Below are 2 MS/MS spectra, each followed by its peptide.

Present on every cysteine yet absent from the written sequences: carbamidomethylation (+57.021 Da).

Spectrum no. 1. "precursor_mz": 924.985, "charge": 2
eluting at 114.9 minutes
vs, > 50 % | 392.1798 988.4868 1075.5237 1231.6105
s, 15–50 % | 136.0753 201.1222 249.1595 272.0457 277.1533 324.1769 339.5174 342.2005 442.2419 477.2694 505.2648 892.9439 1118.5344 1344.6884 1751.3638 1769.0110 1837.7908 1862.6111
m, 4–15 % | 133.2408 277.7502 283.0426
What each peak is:
- y9, 988.4868
- y10 +S, 1075.5237
- y12 +GV, 1231.6105
- y13 +L, 1344.6884
- b2 +LY, 277.1533
- b3 +D, 392.1798
- b4 +I, 505.2648
- a2, 249.1595
- a4, 477.2694
- DIL internal, 342.2005
- imm Y, 136.0753
Ranked matches:
1) LYDILGVSPSATENELK - fairly high, 90%
Formula: C82H133N19O29 | Calculated mass: 1847.9517 Da | Neutral mass: 1847.955 Da

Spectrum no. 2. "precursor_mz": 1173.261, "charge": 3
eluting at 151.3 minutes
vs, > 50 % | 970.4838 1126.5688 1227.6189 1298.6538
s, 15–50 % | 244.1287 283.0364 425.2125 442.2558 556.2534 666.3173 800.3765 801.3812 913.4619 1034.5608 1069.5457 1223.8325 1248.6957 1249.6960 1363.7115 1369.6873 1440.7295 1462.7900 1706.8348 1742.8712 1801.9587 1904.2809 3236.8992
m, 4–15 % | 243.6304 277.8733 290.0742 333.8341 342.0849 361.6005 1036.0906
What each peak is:
- y3 +SYR, 425.2125
- y4 +M, 556.2534
- y6 +ML, 800.3765
- y7 +I, 913.4619
- y8 +G, 970.4838
- y9 +V, 1069.5457
- y10 +G, 1126.5688
- y11 +T, 1227.6189
- y12 +A, 1298.6538
- y13 +A, 1369.6873
- y14 +A, 1440.7295
- b10, 1034.5608
- b12 +TL, 1248.6957
- b13 +D, 1363.7115
- b14 +V, 1462.7900
- b16 +DE, 1706.8348
- ATA internal, 244.1287
- b12 iso1, 1249.6960
Ranked matches:
1) LAVSEVVHQATLDVDEAGATAAAATGVGIMLMSYR - fairly high, 90%
Formula: C151H249N41O51S2 | Calculated mass: 3516.7593 Da | Neutral mass: 3516.761 Da

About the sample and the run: The sample under study is from Sparus aurata. Label-free shotgun proteomics of gilthead seabream liver to characterise the hepatic stress response. Three separate trials (overcrowding, repeated net handling with air exposure, and hypoxia) each compared a control group with a challenged group in triplicate tanks, with two fish sampled per tank. The enzyme used for digestion was trypsin. Data acquired on Q Exactive.